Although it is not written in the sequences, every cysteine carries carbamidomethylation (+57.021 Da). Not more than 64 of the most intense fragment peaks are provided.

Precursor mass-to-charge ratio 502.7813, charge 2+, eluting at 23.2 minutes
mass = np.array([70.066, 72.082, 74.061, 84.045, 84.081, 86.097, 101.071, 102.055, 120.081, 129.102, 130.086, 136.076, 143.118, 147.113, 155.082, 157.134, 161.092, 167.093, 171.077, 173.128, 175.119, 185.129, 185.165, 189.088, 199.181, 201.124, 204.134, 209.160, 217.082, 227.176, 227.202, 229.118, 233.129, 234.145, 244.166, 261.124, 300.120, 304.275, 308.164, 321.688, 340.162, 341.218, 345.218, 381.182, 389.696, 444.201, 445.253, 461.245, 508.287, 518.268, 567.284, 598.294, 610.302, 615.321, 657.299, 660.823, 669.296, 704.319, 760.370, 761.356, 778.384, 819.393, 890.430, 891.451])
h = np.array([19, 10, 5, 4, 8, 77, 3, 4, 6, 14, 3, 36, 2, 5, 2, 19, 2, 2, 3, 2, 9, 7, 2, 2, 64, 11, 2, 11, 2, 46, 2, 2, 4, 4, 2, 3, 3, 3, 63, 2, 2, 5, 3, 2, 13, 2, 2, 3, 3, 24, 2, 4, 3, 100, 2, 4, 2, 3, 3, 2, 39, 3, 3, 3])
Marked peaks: 70.07 is imm P; 74.06 is imm T; 84.05 is imm Q-NH3; 86.10 is imm L/I; 101.07 is imm Q; 136.08 is imm Y; 155.08 is internal-PG; 175.12 is y1+; 199.18 is a2+; 227.18 is b2+; 233.13 is internal-YP-CO; 261.12 is internal-YP; 308.16 is y6++; 340.16 is internal-PGGQ; 381.18 is y7-NH3++; 389.70 is y7++; 461.25 is y4+; 518.27 is y5+; 598.29 is y6-NH3+; 615.32 is y6+; 760.37 is y7-H2O+; 761.36 is y7-NH3+; 778.38 is y7+
First choice: IIYPGGQTR
Estimated confidence: 99%
Elemental formula: C45H73N13O13 | Precursor mass error: +3.0 ppm | Intensity explained: 75%

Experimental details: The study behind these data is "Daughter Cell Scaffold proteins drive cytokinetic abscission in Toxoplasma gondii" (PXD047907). This one is from Toxoplasma gondii GT1. Sample details: material: tachyzoites. Digested with trypsin. Instrument = Q Exactive.